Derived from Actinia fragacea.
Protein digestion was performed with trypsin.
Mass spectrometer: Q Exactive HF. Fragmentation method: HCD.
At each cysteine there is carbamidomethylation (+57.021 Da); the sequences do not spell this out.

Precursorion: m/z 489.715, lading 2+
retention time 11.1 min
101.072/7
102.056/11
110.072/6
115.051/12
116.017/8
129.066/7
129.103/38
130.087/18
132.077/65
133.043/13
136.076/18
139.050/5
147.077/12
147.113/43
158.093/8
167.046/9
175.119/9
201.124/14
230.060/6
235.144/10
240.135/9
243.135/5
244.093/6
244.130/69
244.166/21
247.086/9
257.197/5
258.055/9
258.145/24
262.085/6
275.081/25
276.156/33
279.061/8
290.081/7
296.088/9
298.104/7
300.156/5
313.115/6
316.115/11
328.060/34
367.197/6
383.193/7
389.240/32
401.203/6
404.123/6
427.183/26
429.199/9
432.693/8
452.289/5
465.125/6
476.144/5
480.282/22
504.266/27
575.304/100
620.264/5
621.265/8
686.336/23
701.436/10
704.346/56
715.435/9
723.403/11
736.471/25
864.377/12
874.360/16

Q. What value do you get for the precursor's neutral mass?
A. A neutral mass of 977.415 Da follows from (m/z − 1.00728) × 2.

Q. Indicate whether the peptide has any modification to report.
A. No modifications to list.

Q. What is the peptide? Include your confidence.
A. NECEGIEK (99%)

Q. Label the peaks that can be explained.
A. E immonium (102.056) | y1-H2O (129.103) | y1-NH3 (130.087) | C(cam) immonium (133.043) | y1 (147.113) | b2 (244.093) | y2-H2O (258.145) | y2 (276.156) | internal EGI (300.156) | y3 (389.240) | b3 (404.123) | internal EGIE (429.199) | y7++ (432.693) | internal ECEG (476.144) | y5 (575.304) | y7 (864.377)

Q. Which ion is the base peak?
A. Peak at m/z 575.304, assigned y5: the last 5 residues (EGIEK), charge 1+.

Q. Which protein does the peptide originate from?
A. Uncharacterized protein LOC116295652 (LOC116295652, A0A6P8I3K2, Actinia tenebrosa), residues 1288 to 1295.

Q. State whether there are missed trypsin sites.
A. It has none.

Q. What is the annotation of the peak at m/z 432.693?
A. The peak at m/z 432.693 is the ion y7++, which here means the last 7 residues (ECEGIEK), charge 2+.